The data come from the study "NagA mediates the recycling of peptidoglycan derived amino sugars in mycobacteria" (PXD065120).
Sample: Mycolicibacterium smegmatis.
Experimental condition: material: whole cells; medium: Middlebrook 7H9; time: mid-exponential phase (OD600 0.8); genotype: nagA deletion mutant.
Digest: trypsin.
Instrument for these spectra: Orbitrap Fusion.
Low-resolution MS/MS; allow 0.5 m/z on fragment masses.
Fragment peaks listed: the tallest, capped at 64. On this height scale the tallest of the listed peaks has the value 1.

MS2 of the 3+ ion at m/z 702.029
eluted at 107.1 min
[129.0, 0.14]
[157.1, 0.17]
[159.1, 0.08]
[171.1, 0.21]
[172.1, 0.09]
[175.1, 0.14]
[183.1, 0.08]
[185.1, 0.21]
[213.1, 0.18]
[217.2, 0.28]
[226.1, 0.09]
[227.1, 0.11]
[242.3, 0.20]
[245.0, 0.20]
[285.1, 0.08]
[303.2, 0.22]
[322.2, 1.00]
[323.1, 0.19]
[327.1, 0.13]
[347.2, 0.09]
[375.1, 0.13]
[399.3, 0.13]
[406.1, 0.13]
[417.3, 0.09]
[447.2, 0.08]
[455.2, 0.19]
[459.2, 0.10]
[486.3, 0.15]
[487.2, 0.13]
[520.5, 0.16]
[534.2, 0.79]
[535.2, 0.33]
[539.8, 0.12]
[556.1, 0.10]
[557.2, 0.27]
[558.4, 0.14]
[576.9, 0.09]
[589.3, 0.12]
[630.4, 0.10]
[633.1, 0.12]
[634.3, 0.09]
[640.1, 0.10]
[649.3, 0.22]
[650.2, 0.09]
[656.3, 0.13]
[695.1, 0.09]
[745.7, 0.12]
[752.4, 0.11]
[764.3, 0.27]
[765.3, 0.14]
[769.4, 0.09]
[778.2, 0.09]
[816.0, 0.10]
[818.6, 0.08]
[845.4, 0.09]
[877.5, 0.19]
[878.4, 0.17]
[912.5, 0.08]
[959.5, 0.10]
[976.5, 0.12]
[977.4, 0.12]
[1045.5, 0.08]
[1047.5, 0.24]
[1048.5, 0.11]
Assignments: b2+ = 157.1; y1+ = 175.1; b3-H2O+ = 226.1; y2+ = 322.2; b5+ = 459.2; y4+ = 534.2; y4+ isotope = 535.2; y5+ = 649.3; y5+ isotope = 650.2; y6+ = 764.3; y6+ isotope = 765.3; y7+ = 877.5; y8+ = 976.5; y9+ = 1047.5; y9+ isotope = 1048.5
Leading candidate: GVSTNIPFLQAVIDDPDFR
How sure: 99%
Modifications: none
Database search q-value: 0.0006
Protein: Pyruvate carboxylase (pca, I7G857)
Location: 417-435
Residues whose order the peaks leave open: G1-V2, S3-N5, I6-Q10, P16-D17